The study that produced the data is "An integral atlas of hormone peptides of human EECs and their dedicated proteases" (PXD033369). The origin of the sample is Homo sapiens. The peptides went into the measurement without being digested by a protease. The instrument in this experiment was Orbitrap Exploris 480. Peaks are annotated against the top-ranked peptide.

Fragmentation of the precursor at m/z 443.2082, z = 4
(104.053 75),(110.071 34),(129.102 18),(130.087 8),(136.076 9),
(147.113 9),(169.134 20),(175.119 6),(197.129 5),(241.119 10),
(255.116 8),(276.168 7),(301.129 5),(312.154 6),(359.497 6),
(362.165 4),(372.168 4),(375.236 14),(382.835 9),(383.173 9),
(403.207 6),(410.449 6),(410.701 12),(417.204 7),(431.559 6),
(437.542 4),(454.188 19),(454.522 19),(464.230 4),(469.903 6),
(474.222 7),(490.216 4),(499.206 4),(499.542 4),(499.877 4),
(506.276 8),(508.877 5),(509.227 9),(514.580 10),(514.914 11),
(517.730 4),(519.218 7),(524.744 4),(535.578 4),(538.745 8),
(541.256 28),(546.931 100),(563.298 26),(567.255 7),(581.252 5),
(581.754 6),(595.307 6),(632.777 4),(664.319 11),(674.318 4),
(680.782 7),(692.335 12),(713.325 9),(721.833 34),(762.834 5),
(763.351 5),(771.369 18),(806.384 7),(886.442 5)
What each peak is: 104.053 [immonium M] | 110.071 [immonium H] | 169.134 [int(PV-CO)] | 175.119 [y1] | 197.129 [int(PV)] | 276.168 [y2] | 312.154 [int(PVD)] | 375.236 [y3] | 410.449 [y14++++] | 410.701 [y14++++ isotope] | 506.276 [y4] | 514.580 [y13+++] | 514.914 [y13+++ isotope] | 546.931 [y14+++] | 563.298 [y5] | 632.777 [b11++] | 664.319 [y11++] | 692.335 [y6] | 713.325 [y12-NH3++] | 721.833 [y12++] | 771.369 [y13++] | 806.384 [y7]
Putative peptide: MPVDNRNHNEGMVTR (fairly confident, 90%)
Error: -3.4 ppm
Share of listed intensity explained: 58%
Taxon: Homo sapiens
Measured neutral mass: 1768.804 Da